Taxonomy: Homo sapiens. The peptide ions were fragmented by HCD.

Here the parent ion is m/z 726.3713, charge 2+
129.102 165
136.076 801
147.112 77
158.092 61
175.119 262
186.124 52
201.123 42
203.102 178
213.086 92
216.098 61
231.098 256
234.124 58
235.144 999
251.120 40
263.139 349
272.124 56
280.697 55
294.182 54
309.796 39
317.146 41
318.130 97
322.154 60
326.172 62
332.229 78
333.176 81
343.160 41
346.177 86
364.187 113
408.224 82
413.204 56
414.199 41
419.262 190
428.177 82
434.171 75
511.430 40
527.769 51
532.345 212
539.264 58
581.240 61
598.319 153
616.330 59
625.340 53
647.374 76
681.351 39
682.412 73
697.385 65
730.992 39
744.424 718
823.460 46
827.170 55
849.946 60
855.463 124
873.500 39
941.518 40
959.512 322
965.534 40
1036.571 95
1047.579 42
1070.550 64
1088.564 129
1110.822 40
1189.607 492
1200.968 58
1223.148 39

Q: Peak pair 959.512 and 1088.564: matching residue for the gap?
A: With a residue mass of 129.043, glutamate (E) matches the gap of 129.052.

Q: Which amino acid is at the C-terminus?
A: Lysine, i.e. K.

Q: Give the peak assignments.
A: 147.112 is y1 +K | 332.229 is y3 +GK | 419.262 is y4 +S | 532.345 is y5 +L | 647.374 is y6 +D | 744.424 is y7 +P | 959.512 is y9 +SQ | 1088.564 is y10 +E | 1189.607 is y11 +T | 263.139 is b2 +YV | 364.187 is b3 +T | 129.102 is y1-H2O | 855.463 is y8-NH3 | 1070.550 is y10-H2O | 346.177 is b3-H2O | 235.144 is a2 | 186.124 is GK internal | 201.123 is VT internal | 203.102 is TE-CO internal | 213.086 is PD internal | 216.098 is SQ internal | 231.098 is TE internal | 318.130 is TES internal | 326.172 is PDL internal | 413.204 is PDLS internal | 428.177 is SQPD internal | 598.319 is PDLSGK internal | 136.076 is immonium Y

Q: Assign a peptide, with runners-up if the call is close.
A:
#1 YVTESQPDLSGKK (0.99)

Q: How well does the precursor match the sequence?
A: The expected m/z is 726.3725, making the error -1.6 ppm.